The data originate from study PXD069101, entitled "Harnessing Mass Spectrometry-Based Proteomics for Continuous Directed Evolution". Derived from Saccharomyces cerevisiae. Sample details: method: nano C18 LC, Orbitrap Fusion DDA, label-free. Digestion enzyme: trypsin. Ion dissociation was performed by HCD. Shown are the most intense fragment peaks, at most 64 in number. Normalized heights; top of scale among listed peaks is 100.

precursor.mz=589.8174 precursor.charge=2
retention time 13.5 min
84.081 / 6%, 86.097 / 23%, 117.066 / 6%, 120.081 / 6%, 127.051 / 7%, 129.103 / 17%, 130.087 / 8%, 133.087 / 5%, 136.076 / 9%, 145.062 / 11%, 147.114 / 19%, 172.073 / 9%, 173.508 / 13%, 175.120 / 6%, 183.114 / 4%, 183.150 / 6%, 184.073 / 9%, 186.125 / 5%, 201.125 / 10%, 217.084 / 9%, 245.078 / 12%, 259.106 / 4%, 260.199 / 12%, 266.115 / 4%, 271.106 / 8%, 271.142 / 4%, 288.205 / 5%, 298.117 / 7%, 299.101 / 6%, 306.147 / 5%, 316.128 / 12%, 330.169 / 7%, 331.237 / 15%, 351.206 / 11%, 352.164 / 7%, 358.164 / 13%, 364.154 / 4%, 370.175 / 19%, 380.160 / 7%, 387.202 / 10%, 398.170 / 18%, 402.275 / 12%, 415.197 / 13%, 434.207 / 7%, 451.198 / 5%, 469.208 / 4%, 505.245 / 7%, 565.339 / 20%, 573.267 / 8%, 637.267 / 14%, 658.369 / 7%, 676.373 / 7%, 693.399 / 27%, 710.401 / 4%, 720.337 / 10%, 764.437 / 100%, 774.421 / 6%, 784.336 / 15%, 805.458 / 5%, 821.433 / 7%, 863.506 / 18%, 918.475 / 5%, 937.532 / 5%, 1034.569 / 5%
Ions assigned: {"84.081": "immonium K-NH3", "86.097": "immonium L/I", "117.066": "a2", "127.051": "b2-H2O", "129.103": "y1-H2O", "130.087": "y1-NH3", "136.076": "immonium Y", "145.062": "b2", "147.114": "y1", "172.073": "int GN", "184.073": "b3-H2O", "259.106": "int SGN", "260.199": "y2", "271.142": "int GNV", "298.117": "b4-H2O", "299.101": "b4-NH3", "306.147": "int YAA", "316.128": "b4", "331.237": "y3", "387.202": "a5", "398.170": "b5-NH3", "402.275": "y4", "415.197": "b5", "434.207": "int AQYA", "469.208": "b6-NH3", "565.339": "y5", "676.373": "y6-NH3", "693.399": "y6", "764.437": "y7", "863.506": "y8", "1034.569": "y10"}
Possible sequences:
1) GSGNVAQYAALK 0.99
Modified residues: none
Formula: C51H83N15O17
Mass error: +9.4 ppm
Explained intensity: 62%
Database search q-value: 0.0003
Termini: one end was not made by the enzyme
Residues the ladder does not order: G1-S2, G3-N4